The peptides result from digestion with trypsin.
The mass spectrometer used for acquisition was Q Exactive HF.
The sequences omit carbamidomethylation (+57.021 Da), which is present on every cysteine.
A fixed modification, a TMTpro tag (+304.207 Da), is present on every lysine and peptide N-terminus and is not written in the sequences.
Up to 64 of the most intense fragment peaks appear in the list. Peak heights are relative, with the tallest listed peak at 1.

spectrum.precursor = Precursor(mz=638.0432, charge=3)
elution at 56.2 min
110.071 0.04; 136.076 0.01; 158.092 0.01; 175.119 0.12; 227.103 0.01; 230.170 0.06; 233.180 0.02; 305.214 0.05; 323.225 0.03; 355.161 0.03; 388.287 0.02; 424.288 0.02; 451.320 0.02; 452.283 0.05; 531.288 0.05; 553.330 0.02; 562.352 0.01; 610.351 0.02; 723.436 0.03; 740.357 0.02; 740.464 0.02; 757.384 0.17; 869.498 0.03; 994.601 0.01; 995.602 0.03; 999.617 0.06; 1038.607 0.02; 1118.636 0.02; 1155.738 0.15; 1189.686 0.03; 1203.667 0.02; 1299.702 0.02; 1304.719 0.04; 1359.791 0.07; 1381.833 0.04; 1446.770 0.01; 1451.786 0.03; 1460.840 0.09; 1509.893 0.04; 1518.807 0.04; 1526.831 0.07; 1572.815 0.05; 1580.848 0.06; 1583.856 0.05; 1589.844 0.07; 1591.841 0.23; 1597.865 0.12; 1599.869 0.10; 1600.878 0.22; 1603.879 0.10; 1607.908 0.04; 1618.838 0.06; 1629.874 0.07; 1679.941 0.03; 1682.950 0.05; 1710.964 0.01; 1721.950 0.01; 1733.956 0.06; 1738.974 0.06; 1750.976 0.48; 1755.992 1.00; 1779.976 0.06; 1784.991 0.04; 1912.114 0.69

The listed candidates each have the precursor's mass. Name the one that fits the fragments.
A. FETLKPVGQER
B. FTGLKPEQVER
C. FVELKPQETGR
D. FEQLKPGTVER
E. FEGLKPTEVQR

B, FTGLKPEQVER.

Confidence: 99%
Peak identities: 1912.114 precursor, 757.384 y6, 1155.738 b5, 175.119 y1, 1460.840 y10, 1359.791 y9, 531.288 y4, 305.214 tag ion, 452.283 b1, 1509.893 b8, 1381.833 b7, 723.436 b4, 869.498 b10 2+, 1189.686 y7, 610.351 b3, 740.357 y6-NH3, 553.330 b2, 424.288 a1, 158.092 y1-NH3